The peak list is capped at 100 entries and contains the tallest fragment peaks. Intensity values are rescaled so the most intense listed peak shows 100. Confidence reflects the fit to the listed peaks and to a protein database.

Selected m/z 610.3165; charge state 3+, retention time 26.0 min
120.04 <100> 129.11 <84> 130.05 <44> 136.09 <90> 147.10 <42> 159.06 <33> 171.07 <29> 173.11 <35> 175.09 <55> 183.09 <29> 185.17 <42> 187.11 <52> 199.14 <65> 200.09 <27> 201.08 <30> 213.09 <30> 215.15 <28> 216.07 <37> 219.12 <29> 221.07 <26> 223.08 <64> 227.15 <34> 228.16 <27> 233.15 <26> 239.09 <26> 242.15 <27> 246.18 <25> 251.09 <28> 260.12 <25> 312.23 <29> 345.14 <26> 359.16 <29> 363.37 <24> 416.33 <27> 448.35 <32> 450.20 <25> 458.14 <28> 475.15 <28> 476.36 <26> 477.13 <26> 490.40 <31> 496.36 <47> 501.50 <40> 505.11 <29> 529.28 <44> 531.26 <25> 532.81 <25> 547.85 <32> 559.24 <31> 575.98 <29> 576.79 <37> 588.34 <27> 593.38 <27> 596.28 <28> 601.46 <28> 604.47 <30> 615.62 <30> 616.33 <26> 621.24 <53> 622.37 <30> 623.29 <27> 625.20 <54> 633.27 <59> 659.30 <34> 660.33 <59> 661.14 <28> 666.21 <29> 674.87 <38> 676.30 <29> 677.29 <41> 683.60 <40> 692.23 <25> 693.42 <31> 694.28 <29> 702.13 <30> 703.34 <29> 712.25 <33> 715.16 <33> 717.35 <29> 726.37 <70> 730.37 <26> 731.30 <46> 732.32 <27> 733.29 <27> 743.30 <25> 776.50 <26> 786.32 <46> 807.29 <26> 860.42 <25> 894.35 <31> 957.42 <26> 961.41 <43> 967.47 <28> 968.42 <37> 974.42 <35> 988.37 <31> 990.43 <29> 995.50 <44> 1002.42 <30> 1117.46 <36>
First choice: TNLFHVDYLTEALHR
Estimated confidence: confident
Mods: none
Chemical formula: C83H125N23O24
Error: +0.5 ppm
Backbone bonds with an ion: 12 of 14
Species: Drosophila melanogaster
Order taken from the database: L3-F4, H5-V6
Peak identities: 120.04 imm(F) | 136.09 imm(Y) | 175.09 y1 | 213.09 y3^2 | 216.07 b2 | 312.23 y2 | 458.14 b4-18 | 496.36 y4 | 559.24 y9^2 | 576.79 y14^3 | 596.28 b5-17 | 604.47 p-18^3 | 625.20 y5 | 677.29 y11^2 | 712.25 b6 | 726.37 y6 | 807.29 y13^2 | 990.43 b8 | 1002.42 y8 | 1117.46 y9

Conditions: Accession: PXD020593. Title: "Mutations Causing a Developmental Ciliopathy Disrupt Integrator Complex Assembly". Species listed for the study: Drosophila melanogaster and Homo sapiens. The enzyme used for digestion was trypsin. Tandem mass spectra were obtained on Orbitrap Fusion. Fragment tolerance: 0.5 m/z.